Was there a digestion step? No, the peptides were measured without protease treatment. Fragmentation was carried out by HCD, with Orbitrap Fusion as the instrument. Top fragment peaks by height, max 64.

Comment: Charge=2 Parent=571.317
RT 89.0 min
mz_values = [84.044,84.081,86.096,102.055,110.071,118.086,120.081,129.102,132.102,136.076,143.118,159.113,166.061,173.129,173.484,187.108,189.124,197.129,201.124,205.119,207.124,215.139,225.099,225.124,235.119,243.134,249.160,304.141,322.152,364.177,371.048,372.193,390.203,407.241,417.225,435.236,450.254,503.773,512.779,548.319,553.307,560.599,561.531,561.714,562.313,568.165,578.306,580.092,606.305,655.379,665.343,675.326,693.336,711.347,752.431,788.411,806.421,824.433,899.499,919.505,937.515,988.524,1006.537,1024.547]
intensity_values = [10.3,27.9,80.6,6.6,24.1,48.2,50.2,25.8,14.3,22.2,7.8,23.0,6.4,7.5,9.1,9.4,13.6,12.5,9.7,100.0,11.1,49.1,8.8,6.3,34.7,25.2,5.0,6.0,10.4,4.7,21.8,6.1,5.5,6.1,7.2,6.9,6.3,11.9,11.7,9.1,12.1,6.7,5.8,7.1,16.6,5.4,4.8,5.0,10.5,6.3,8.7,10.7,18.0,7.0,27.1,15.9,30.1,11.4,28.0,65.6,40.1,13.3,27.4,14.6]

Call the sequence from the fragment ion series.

The precursor ion (m/z 571.317, charge 2+) has a neutral mass of 1140.619 Da.

y series from the C-terminal end, starting value H2O + H+ (19.018):
y1 118.086: +99.068 = V
y2 205.119: +87.033 = S
y? 655.379: +450.260 = an unassigned stretch
y? 752.431: +97.052 = P
y? 899.499: +147.068 = F
From the last y ion to the whole peptide (MH+): 242.13 = a gap, perhaps E + L/I, or K + N

b ladder (N-terminus first), start = proton (1.007):
b2 243.134: +242.127 = a gap, perhaps E + L/I, or K + N
b3 390.203: +147.069 = F
b? 711.347: +321.144 = an unassigned stretch
b? 824.433: +113.086 = L/I
b? 937.515: +113.082 = L/I
b? 1024.547: +87.032 = S
From the last b ion to the whole peptide (MH+ - H2O): 99.07 = V

Joining the ladders at b 711.347 and y 655.379: 224.09 = a gap, perhaps H + S

Putting the steps together: <gap 242.127>FP<gap 224.09>LLSV. This is not a full sequence. Mass does not tell L from I, so L stands for either.

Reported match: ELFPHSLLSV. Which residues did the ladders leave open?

242.127 Da is EL, whose residues add up to 242.127.
224.09 Da is HS, whose residues add up to 224.091.
Peptide mass: 1140.618 Da (calculated).

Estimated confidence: 99%
Peak labels: 84.04 immonium E-H2O | 86.10 immonium L/I | 102.06 a(1) | 110.07 immonium H | 118.09 y(1) | 120.08 immonium F | 173.13 int SL-CO | 187.11 y(2)-H2O | 201.12 int SL | 205.12 y(2) | 207.12 int PH-CO | 215.14 a(2) | 225.10 int HS | 225.12 b(2)-H2O | 235.12 int PH | 243.13 b(2) | 304.14 int PHS-H2O | 322.15 int PHS | 372.19 b(3)-H2O | 390.20 b(3) | 435.24 int PHSL | 450.25 y(8)++ | 503.77 b(9)-H2O++ | 512.78 b(9)++ | 548.32 int PHSLL | 562.31 parent-H2O++ | 606.31 b(5)-H2O | 655.38 y(6) | 693.34 b(6)-H2O | 711.35 b(6) | 752.43 y(7) | 806.42 b(7)-H2O | 824.43 b(7) | 899.50 y(8) | 919.51 b(8)-H2O | 937.52 b(8) | 1006.54 b(9)-H2O | 1024.55 b(9)